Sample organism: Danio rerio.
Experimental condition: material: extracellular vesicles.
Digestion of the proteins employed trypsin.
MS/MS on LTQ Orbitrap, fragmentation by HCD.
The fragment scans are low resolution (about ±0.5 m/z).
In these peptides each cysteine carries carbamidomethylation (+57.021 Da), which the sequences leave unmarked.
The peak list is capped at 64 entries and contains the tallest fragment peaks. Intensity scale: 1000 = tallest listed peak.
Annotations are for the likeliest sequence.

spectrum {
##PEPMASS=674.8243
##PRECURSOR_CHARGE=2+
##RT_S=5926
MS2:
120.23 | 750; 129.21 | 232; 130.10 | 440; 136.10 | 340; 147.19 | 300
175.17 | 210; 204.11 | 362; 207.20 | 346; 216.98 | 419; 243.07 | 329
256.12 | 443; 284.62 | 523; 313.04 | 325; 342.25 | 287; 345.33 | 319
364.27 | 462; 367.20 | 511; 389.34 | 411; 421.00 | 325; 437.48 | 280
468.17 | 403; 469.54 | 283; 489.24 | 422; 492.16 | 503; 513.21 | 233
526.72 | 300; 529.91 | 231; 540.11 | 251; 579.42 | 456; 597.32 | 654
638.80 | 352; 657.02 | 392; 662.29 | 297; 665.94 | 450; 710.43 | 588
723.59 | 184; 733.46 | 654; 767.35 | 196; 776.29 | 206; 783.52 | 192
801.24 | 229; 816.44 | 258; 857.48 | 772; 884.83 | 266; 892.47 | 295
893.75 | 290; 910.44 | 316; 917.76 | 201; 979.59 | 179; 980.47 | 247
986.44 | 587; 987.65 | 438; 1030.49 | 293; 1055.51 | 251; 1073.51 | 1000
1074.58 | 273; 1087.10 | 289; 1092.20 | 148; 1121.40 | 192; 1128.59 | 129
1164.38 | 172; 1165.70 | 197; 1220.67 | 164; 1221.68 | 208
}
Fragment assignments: 147.19 is y1, 204.11 is y2, 367.20 is y3, 468.17 is y4, 597.32 is y5, 710.43 is y6, 857.48 is y7, 986.44 is y8, 1073.51 is y9, 1220.67 is y10, 492.16 is b5, 1055.51 is y9-H2O, 129.21 is b2 or y1-H2O, 665.94 is parent-H2O++, 120.23 is immonium F, 136.10 is immonium Y, 1074.58 is y9 isotope
Top candidate: GAFSEFLETYGK
Conf.: 99%
Elemental formula: C63H89N13O20 | Monoisotopic mass: 1347.6347 Da | Error: -0.5 ppm | Share of listed intensity explained: 37% | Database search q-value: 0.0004 | Protein match: Canalicular multispecific organic anion transporter 1 (abcc2, F1DB26) | Observed mass: 1347.634 Da | Residues whose order the peaks leave open: G1-A2